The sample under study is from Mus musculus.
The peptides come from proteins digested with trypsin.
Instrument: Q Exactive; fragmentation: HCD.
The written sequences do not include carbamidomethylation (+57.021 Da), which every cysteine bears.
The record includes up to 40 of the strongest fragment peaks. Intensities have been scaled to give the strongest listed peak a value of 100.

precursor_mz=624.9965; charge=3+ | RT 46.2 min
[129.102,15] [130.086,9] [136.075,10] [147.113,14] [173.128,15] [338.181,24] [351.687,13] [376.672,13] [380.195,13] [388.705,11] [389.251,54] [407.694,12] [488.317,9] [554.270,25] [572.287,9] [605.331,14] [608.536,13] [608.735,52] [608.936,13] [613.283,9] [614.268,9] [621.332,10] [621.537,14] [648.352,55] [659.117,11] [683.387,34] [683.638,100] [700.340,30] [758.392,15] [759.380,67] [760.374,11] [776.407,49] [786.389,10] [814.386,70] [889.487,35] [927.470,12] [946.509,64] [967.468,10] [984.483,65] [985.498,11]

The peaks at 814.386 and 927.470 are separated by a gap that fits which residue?
The gap amounts to 113.084; the matching residue is leucine or isoleucine (L/I) at residue mass 113.084.

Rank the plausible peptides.
SIHSFQNLGIQCVK[+114.0429]K
Certainty: 99%

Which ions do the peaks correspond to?
b7 814.386; y5-NH3 759.380; b9 984.483; y7 946.509; y4 648.352; y2 389.251; y5 776.407; y6 889.487; b6 700.340; b5-H2O 554.270; b3 338.181; a2 173.128; y1-H2O 129.102; y1 147.113; y5-NH3++ 380.195; b8 927.470; b7++ 407.694; y5++ 388.705; b9-NH3 967.468; a7 786.389; y3 488.317; y1-NH3 130.086; b5 572.287

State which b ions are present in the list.
b3, b5, b6, b7, b8 and b9.

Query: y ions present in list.
y1, y2, y3, y4, y5, y6 and y7.

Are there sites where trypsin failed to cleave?
No.